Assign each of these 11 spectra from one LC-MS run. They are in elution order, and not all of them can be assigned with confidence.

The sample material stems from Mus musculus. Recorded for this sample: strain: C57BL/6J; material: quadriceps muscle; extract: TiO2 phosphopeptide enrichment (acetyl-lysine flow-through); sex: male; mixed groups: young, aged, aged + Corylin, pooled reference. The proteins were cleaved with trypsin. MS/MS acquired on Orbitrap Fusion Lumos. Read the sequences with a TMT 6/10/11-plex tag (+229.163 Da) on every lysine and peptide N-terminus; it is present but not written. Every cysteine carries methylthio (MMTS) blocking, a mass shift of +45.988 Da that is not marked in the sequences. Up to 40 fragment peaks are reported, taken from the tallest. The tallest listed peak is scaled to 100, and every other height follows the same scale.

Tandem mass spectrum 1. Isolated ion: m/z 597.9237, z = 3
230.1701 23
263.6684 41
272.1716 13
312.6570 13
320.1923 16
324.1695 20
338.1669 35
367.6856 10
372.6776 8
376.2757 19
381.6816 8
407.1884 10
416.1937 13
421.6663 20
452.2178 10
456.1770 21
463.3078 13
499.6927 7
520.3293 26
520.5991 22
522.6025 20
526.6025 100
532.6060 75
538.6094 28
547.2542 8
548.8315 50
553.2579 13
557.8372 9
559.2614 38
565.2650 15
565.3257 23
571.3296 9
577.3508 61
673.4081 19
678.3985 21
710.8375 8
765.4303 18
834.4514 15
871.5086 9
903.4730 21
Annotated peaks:
230.17: cleaved tag
263.67: b3-H3PO4++
312.66: b3++
338.17: b4-H3PO4++
376.28: y1
381.68: b5-H3PO4++
421.67: b5-H2O++
463.31: y2
520.33: y3
565.27: precursor-H3PO4+++
577.35: y4
678.40: y5
765.43: y6
834.45: y7-H3PO4
First choice: RAS(+79.97)CSS(+79.97)STGGSK (prob. 65%) or RAS(+79.97)CS(+79.97)SSTGGSK (prob. 25%) or RAS(+79.97)CSSS(+79.97)TGGSK (prob. 5%)
These differ only in where the modification sits.

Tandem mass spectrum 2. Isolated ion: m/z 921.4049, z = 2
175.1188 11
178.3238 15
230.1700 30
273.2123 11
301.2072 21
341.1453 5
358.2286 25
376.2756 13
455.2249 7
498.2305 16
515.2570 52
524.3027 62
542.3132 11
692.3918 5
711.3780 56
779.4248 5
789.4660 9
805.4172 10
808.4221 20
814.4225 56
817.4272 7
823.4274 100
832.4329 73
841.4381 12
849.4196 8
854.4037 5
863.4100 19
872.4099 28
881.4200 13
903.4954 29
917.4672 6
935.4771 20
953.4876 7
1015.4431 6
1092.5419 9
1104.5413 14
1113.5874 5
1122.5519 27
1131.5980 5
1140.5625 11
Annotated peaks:
175.12: y1
230.17: cleaved tag
273.21: a1
301.21: b1
341.15: int(PGGE)
358.23: b2
498.23: y5-NH3
515.26: y5
524.30: b4-H3PO4
692.39: b6-H3PO4
711.38: y7
779.42: b7-H3PO4
872.41: precursor-H3PO4++
1122.55: y12-H3PO4
First choice: AGPS(+79.97)PASSS(+79.97)PVPGGER (prob. 80%) or AGPS(+79.97)PASS(+79.97)SPVPGGER (prob. 10%)
These differ only in where the modification sits.

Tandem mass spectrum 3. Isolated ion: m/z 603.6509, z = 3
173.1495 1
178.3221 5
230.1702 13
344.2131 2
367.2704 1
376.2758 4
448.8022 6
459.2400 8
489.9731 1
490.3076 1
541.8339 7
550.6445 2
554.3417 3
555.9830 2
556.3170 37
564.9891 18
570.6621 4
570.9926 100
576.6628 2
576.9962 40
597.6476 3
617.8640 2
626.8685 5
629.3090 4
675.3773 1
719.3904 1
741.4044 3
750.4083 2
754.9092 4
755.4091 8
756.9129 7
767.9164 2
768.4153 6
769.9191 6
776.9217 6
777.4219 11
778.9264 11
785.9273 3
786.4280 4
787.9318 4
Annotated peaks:
230.17: cleaved tag
344.21: b1
367.27: y2++
376.28: y1
448.80: y3++
459.24: b2
541.83: y5++
570.99: precursor-H3PO4+++
597.65: precursor-H2O+++
626.87: y7-H3PO4++
629.31: b4-H3PO4
First choice: NDTS(+79.97)GEYKK (prob. 55%) or NDT(+79.97)SGEYKK (prob. 40%)
These differ only in where the modification sits.

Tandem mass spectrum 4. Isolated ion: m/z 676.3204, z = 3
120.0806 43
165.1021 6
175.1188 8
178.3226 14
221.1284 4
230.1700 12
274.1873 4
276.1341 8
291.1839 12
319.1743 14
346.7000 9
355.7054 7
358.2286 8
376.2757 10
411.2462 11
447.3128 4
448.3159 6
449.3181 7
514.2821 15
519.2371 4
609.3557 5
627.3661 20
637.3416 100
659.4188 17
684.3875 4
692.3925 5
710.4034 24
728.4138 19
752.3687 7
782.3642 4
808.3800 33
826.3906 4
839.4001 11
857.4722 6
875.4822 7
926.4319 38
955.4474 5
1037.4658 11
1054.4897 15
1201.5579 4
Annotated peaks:
120.08: Imm-F
175.12: y1
230.17: cleaved tag
274.19: y2
276.13: int(FQ)
319.17: y5++
358.23: b1
411.25: y3
514.28: b3-H3PO4
519.24: y9-NH3++
627.37: b4-H3PO4
637.34: y5
728.41: b5-H3PO4
752.37: y6
808.38: b5-H2O
826.39: b5
839.40: y7
875.48: b6-H3PO4
926.43: y8
955.45: b6-H2O
1037.47: y9-NH3
1054.49: y9
1201.56: y10
First choice: QSS(+79.97)LTFQSSDPEHVR (prob. 50%) or QS(+79.97)SLTFQSSDPEHVR (prob. 50%)
These differ only in where the modification sits.

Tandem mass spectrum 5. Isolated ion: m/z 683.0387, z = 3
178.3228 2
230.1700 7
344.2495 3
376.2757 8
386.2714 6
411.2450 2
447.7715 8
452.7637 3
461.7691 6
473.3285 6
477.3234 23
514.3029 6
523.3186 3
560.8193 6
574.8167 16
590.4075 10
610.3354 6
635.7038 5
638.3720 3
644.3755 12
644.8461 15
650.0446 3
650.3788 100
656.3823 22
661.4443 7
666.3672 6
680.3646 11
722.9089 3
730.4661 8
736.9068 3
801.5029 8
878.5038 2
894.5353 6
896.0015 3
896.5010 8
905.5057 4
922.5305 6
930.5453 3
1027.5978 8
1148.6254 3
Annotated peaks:
230.17: cleaved tag
376.28: y1
386.27: b1
411.25: b6++
452.76: b7-H2O++
461.77: b7++
477.32: y2
514.30: y8-H3PO4++
523.32: b3-NH3
574.82: b9++
590.41: y3
610.34: b10++
644.85: b11-H3PO4++
650.38: precursor-H3PO4+++
661.44: y4
680.36: b12-H3PO4++
730.47: y5-H3PO4
736.91: b13-H3PO4++
801.50: y6-H3PO4
894.54: a7
905.51: b7-NH3
922.53: b7
930.55: y7-H3PO4
1027.60: y8-H3PO4
1148.63: b9
First choice: RPGPPSTPEAS(+79.97)AITK (prob. 99%)

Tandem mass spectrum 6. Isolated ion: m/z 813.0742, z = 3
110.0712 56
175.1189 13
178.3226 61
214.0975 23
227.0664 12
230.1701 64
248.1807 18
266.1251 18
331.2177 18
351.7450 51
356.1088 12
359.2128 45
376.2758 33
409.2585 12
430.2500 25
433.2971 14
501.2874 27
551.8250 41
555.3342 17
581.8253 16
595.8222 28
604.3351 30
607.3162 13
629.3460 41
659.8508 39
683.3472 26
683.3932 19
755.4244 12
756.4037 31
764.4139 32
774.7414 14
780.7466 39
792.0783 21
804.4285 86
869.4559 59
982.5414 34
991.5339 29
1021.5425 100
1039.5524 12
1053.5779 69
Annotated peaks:
110.07: Imm-H
175.12: y1
230.17: cleaved tag
266.13: int(HQ)
331.22: a1
359.21: b1
555.33: b3
595.82: b9++
659.85: b10++
683.35: y7-H3PO4
683.39: b4
756.40: b12-NH3++
869.46: b6
982.54: b7
1021.54: y10-H3PO4
1039.55: b18-H2O++
1053.58: b8
First choice: EPVQGEIAHQPLQPTGPSS(+79.97)R (prob. 35%) or EPVQGEIAHQPLQPTGPS(+79.97)SR (prob. 35%) or EPVQGEIAHQPLQPT(+79.97)GPSSR (prob. 25%)
These differ only in where the modification sits.

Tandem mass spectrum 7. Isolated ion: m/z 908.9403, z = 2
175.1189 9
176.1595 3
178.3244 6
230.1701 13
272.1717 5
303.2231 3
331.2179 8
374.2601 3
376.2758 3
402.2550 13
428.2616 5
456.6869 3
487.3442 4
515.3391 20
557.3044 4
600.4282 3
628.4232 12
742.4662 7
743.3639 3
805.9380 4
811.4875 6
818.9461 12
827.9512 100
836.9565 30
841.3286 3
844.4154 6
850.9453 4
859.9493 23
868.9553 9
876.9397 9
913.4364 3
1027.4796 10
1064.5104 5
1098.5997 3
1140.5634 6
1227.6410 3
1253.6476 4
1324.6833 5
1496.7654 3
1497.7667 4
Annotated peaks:
175.12: y1
230.17: cleaved tag
303.22: a1
331.22: b1
374.26: a2
402.26: b2
428.26: y4-CH4SO
487.34: a3
515.34: b3
557.30: y5-CH4SO
600.43: a4
628.42: b4
742.47: b5
743.36: y7-CH4SO
811.49: b6-H3PO4
844.42: y8-CH4SO
859.95: precursor-H3PO4++
876.94: precursor-CH4SO++
1098.60: b9-H3PO4
1227.64: b10-H3PO4
First choice: TALINS(+79.97)TGEEVAM(+15.99)R (prob. 85%) or TALINST(+79.97)GEEVAM(+15.99)R (prob. 10%)
These differ only in where the modification sits.

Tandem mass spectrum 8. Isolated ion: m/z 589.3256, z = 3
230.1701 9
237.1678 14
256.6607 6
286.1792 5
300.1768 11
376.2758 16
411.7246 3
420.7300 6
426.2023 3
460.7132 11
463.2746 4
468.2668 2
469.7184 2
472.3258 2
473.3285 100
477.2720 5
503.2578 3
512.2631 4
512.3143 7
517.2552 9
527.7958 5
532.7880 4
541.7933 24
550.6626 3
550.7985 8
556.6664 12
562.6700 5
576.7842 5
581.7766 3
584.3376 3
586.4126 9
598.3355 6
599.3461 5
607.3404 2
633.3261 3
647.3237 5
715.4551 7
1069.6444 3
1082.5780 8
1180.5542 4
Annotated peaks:
230.17: cleaved tag
237.17: y2++
256.66: b3-H3PO4++
300.18: b4-H3PO4++
376.28: y1
420.73: b7-H3PO4++
426.20: b6++
460.71: b7-H2O++
469.72: b7++
473.33: y2
477.27: b8-H3PO4++
512.31: b3-H3PO4
517.26: b8-H2O++
541.79: b9-H3PO4++
556.67: precursor-H3PO4+++
581.78: b9-H2O++
586.41: y3
598.34: b10-H3PO4++
599.35: b4-H3PO4
647.32: b10++
715.46: y4
1069.64: y8
1082.58: b9-H3PO4
1180.55: b9
First choice: RGS(+79.97)SPGSLEIPK (prob. 80%) or RGSS(+79.97)PGSLEIPK (prob. 20%)
These differ only in where the modification sits.

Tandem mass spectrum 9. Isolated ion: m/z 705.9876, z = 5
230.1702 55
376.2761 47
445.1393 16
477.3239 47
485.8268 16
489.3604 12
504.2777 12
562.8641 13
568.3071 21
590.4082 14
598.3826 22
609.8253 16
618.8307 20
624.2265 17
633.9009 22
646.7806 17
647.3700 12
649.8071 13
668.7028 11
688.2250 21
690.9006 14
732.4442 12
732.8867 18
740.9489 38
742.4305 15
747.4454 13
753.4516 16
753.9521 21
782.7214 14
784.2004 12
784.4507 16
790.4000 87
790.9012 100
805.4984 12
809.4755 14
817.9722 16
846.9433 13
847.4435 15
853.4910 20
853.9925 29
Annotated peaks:
230.17: cleaved tag
376.28: y1
477.32: y2
504.28: b7++
568.31: b8++
590.41: y3
609.83: b9-H2O++
618.83: b9++
732.89: b11++
742.43: b5
753.45: y9++
753.95: y9++ iso1
790.40: b12++
790.90: b12++ iso1
805.50: y5
817.97: y10++
846.94: b13++
847.44: b13++ iso1
853.49: y11++
853.99: y11++ iso1
First choice: ALQEAHQQTLDDLQAEEDKVNTLTK (prob. 99%)

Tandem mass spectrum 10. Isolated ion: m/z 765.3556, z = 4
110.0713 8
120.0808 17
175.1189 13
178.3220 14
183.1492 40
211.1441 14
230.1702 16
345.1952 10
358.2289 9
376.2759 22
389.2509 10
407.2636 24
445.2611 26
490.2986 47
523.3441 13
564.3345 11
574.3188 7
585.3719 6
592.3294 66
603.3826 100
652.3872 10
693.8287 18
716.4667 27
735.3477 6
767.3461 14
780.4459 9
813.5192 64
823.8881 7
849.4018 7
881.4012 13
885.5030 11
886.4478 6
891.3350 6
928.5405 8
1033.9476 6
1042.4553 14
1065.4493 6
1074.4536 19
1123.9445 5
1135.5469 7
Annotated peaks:
110.07: Imm-H
120.08: Imm-F
175.12: y1
183.15: int(PI-CO)
211.14: int(PI)
230.17: cleaved tag
358.23: b1
389.25: y3
407.26: y7++
445.26: b2
490.30: y4
564.33: a3
574.32: b3-H2O
585.37: y5-H2O
592.33: b3
603.38: y5
693.83: b10++
716.47: y6
767.35: b11++
813.52: y7
823.89: b12++
881.40: b13++
885.50: b6
928.54: y8
1074.45: b17-H3PO4++
1135.55: b8
First choice: QSFPPVCTHNM(+15.99)LDDSS(+79.97)DPILTTIR (prob. 50%) or QSFPPVCTHNM(+15.99)LDDS(+79.97)SDPILTTIR (prob. 50%)
These differ only in where the modification sits.

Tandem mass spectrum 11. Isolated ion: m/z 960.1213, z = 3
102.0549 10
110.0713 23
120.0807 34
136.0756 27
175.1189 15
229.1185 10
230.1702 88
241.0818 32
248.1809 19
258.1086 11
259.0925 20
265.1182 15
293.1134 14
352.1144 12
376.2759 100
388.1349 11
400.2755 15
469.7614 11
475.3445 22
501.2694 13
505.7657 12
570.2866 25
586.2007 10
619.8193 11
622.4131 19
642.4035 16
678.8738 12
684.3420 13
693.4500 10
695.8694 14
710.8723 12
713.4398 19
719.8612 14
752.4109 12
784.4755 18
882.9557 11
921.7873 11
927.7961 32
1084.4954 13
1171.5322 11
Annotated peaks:
102.05: Imm-E
110.07: Imm-H
120.08: Imm-F
230.17: cleaved tag
376.28: y1
400.28: b2
642.40: b4
713.44: b5
784.48: b6
1084.50: y7
1171.53: y8
First choice: GILEAAFS(+79.97)EELTHSTNCTQDK (prob. 65%) or GILEAAFSEELT(+79.97)HSTNCTQDK (prob. 25%)
These differ only in where the modification sits.